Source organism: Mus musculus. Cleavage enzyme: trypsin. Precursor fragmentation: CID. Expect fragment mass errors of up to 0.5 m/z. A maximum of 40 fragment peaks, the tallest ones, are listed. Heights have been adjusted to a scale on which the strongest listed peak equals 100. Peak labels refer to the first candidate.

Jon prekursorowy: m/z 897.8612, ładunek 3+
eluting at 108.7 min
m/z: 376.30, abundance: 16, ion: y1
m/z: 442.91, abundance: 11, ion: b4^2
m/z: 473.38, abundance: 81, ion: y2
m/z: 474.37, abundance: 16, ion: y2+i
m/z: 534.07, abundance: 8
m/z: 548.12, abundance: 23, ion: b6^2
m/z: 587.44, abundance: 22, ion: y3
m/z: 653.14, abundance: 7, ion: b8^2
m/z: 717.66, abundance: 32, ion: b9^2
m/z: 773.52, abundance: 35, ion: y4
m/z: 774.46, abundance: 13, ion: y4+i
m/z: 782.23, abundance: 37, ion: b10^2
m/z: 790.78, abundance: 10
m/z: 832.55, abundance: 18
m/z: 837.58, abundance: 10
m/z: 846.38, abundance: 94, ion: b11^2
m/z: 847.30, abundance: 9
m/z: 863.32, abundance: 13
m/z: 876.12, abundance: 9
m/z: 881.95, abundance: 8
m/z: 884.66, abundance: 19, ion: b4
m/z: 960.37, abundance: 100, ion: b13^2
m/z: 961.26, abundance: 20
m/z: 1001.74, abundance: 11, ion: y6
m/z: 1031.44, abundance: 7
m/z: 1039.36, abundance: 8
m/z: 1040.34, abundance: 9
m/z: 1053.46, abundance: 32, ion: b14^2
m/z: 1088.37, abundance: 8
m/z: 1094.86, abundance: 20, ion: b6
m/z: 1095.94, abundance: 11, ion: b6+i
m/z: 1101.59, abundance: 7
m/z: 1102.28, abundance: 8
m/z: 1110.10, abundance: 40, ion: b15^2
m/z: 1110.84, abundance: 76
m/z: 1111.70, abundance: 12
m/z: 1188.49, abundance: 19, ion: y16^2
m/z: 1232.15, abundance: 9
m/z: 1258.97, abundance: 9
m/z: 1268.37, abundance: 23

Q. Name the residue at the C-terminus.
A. Lysine, symbol K.

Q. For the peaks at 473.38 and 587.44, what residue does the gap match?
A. Here the gap is 114.06, a match for asparagine (N) with its residue mass of 114.04.

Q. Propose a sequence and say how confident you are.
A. [+229.1629]-SPLK[+229.1629]PLPLEEQVEWNPK[+229.1629]
Certainty: 0.99
Alternatives: none in contention

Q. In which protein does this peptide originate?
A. Lysophosphatidic acid phosphatase type 6 (Acp6, Q8BP40), residues 56 to 72.

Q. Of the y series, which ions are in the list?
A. y1, y2, y3, y4, y6 and y16.